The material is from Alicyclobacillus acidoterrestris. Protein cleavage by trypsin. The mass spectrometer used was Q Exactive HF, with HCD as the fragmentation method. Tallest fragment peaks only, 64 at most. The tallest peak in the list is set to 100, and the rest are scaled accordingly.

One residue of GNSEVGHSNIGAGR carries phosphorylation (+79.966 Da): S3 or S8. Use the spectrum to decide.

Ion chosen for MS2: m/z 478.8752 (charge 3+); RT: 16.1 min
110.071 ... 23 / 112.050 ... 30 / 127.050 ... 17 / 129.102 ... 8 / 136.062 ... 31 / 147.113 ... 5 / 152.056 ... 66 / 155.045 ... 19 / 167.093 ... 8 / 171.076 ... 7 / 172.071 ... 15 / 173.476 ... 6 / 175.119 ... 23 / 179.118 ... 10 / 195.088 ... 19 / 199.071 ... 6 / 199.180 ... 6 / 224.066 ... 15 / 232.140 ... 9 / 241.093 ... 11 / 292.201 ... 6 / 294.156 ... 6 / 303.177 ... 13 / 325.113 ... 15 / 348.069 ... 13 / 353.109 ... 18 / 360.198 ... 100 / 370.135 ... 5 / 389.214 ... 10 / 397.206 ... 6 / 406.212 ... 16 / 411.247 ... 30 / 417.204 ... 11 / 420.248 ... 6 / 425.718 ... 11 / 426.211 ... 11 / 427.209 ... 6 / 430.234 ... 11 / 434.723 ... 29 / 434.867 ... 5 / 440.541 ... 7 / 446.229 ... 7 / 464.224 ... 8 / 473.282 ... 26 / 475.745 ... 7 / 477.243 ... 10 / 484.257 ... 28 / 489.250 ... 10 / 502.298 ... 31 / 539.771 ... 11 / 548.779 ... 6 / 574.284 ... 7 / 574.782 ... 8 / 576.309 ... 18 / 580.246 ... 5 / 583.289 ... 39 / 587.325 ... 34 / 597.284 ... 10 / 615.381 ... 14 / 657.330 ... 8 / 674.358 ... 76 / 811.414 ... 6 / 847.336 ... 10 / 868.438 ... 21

Result: site S3, GNS(+79.97)EVGHSNIGAGR. Localization to S3 is in line with y9++ at 434.723, y10++ at 484.257 and y7 at 674.358; localization to S8 is not.

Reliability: 99%
Explained peaks: immonium H (110.071), b2-NH3 (155.045), internal GH-CO (167.093), b2 (172.071), y1 (175.119), internal GH (195.088), y2 (232.140), b3-H3PO4 (241.093), internal VGH (294.156), y3 (303.177), y4 (360.198), b4-H3PO4 (370.135), y8-H2O++ (397.206), y8++ (406.212), y9-H2O++ (425.718), y9-NH3++ (426.211), y9++ (434.723), y5 (473.282), y10-NH3++ (475.745), y10++ (484.257), y11-H2O++ (539.771), y11++ (548.779), y12-H3PO4++ (583.289), y6 (587.325), y7-NH3 (657.330), y7 (674.358), y8 (811.414), y9 (868.438)